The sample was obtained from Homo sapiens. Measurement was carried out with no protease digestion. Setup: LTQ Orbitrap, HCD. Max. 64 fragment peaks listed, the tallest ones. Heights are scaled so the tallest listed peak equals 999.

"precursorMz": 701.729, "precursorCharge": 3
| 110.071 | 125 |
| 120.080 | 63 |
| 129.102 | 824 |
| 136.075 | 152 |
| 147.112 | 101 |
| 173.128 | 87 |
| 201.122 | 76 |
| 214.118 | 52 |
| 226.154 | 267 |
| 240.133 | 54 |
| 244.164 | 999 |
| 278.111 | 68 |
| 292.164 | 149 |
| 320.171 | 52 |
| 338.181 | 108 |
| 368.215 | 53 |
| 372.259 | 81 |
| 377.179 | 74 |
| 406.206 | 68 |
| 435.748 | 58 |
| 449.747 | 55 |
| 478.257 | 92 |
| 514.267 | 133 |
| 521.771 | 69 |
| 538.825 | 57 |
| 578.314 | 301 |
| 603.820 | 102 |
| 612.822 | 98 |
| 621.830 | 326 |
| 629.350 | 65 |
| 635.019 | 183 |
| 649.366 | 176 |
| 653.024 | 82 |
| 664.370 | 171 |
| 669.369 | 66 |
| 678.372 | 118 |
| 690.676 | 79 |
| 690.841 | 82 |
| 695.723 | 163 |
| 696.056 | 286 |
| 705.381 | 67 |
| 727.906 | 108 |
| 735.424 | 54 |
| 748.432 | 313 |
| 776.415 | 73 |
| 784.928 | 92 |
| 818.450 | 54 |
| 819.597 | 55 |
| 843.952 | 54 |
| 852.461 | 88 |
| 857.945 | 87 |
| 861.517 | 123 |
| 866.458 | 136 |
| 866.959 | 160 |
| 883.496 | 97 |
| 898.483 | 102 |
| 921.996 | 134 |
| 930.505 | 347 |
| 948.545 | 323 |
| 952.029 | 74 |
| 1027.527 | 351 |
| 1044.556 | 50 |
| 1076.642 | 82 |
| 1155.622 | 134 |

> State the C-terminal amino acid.
Lysine, K.

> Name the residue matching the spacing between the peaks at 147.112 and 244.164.
Spacing 97.052 -> proline (P), residue mass 97.053.

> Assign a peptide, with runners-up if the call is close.
LSHLRQYEKSIVNYKPK (0.99)

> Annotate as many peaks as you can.
y1 at 147.112, y2 at 244.164, y3 at 372.259, y5 at 649.366, y6 at 748.432, y7 at 861.517, y8 at 948.545, y9 at 1076.642, y9²⁺ at 538.825, y14²⁺ at 883.496, y15²⁺ at 952.029, y15³⁺ at 635.019, b2 at 201.122, b3 at 338.181, b6 at 735.424, b6²⁺ at 368.215, b7 at 898.483, b7²⁺ at 449.747, b8 at 1027.527, b8²⁺ at 514.267, b9 at 1155.622, b9²⁺ at 578.314, b10²⁺ at 621.830, b11²⁺ at 678.372, b12²⁺ at 727.906, b13²⁺ at 784.928, b14²⁺ at 866.458, b15²⁺ at 930.505, y1-H2O at 129.102, y2-H2O at 226.154, y13-NH3²⁺ at 818.450, b3-H2O at 320.171, b10-H2O²⁺ at 612.822, b11-H2O²⁺ at 669.369, b13-NH3²⁺ at 776.415, b14-NH3²⁺ at 857.945, b15-NH3²⁺ at 921.996, a2 at 173.128, p-H2O³⁺ at 695.723, p-NH3³⁺ at 696.056, int(VN) at 214.118, int(NY) at 278.111, int(YK) at 292.164, int(VNY) at 377.179, int(NYK) at 406.206, H immonium at 110.071, Y immonium at 136.075, b14²⁺ M+1 at 866.959